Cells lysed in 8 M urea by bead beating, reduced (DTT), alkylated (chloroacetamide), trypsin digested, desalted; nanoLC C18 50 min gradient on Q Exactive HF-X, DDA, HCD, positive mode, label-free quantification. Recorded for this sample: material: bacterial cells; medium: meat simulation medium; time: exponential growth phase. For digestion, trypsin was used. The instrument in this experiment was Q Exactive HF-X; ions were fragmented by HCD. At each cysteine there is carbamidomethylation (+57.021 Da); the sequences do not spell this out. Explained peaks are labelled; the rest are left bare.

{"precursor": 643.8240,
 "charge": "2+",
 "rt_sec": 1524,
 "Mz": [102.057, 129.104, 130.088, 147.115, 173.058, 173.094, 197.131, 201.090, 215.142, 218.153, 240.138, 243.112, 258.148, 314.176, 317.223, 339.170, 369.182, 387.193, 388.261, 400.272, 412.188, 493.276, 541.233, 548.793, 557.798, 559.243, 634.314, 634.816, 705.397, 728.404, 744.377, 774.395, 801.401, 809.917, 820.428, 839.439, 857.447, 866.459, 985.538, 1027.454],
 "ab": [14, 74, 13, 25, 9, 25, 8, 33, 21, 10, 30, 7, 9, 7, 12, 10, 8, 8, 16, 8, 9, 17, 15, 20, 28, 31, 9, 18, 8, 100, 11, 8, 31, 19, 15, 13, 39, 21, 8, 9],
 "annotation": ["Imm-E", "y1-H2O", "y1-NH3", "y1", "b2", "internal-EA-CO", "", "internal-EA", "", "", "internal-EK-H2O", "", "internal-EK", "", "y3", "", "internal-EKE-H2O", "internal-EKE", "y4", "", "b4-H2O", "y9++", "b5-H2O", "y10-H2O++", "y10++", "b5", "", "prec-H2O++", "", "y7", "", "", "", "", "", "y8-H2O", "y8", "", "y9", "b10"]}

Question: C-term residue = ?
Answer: K, lysine.

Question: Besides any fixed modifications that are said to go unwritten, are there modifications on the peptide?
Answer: Modifications to report: none.

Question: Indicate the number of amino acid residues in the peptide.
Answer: 12 residues long.

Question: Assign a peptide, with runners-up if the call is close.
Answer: GDEKEPNEAGLK (0.99)

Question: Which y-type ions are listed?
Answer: y1, y3, y4, y7, y8, y9 and y10.

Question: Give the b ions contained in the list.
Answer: b2, b5 and b10.